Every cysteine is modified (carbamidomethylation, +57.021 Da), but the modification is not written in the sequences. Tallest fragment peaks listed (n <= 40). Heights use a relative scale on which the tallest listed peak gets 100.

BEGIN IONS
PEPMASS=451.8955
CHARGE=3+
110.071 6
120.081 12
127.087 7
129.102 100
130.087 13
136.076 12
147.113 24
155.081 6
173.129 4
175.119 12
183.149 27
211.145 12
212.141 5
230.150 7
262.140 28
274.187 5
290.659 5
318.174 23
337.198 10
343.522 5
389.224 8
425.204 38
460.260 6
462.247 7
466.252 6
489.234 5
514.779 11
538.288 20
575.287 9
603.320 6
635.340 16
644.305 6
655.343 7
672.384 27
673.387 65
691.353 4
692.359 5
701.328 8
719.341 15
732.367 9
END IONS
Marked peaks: 129.102 (y1-H2O+) | 130.087 (y1-NH3+) | 136.076 (Imm-Y) | 147.113 (y1+) | 262.140 (y2+) | 318.174 (y5++) | 389.224 (b3+) | 425.204 (y3+) | 460.260 (b4+) | 489.234 (int. PIYD) | 538.288 (y4+) | 575.287 (b5+) | 635.340 (y5+) | 644.305 (b6-H2O+) | 655.343 (b7-CH4SO+) | 692.359 (y6+) | 701.328 (b7-H2O+) | 719.341 (b7+)
ID: KIM(ox)ADSGPIYDK
Conf.: almost certain, 99%
Elemental formula: C59H96N14O20S
Monoisotopic mass: 1352.6646 Da
Mass error: +0.0 ppm
Matched intensity: 57%
Backbone bonds with an ion: 9 of 11
Source protein: Thrombospondin-1 (THBS1, P07996)
Protein's organism: Homo sapiens
Neutral mass: 1352.665 Da

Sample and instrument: Species: Homo sapiens. Sample details: material: integrin adhesion complexes from keratinocytes; time: 72 h culture; extract: DTBP-crosslinked integrin adhesion complex isolation, in-gel trypsin digestion. The proteins had been digested by trypsin. The spectra were recorded on Q Exactive HF.